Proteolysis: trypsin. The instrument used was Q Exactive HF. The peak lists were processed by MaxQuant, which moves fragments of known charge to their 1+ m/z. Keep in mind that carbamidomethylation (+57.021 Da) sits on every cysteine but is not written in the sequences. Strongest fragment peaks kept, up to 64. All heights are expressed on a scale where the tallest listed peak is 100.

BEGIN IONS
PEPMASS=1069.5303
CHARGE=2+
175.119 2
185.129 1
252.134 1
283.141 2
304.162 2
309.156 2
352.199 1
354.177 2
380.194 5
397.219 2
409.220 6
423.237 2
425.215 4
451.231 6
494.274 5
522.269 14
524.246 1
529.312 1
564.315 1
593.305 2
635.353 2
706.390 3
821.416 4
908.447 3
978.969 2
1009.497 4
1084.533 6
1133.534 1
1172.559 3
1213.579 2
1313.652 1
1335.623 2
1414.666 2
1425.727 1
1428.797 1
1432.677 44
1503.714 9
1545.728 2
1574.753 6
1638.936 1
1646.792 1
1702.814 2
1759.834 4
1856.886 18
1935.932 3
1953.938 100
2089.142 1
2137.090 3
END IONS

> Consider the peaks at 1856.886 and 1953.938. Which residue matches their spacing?
That is a gap of 97.052, so it matches proline (P) (residue mass 97.053).

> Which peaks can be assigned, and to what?
m/z 175.119: y1
m/z 409.220: y3
m/z 524.246: y4
m/z 821.416: y7
m/z 908.447: y8
m/z 1009.497: y9
m/z 1172.559: y10
m/z 1335.623: y11
m/z 1432.677: y12
m/z 1503.714: y13
m/z 1574.753: y14
m/z 1702.814: y16
m/z 1759.834: y17
m/z 1856.886: y18
m/z 1953.938: y19
m/z 185.129: b2
m/z 564.315: b7
m/z 635.353: b8
m/z 706.390: b9
m/z 1414.666: y12-H2O
m/z 1935.932: y19-H2O
m/z 252.134: int. PPG
m/z 283.141: int. PGGA
m/z 309.156: int. PPGG
m/z 354.177: int. PGGAA
m/z 380.194: int. PPGGA
m/z 425.215: int. PGGAAA
m/z 451.231: int. PPGGAA

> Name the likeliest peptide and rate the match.
IAPPGGAAAPYYTSPSLDFSR
Assignment confidence: confident, 99%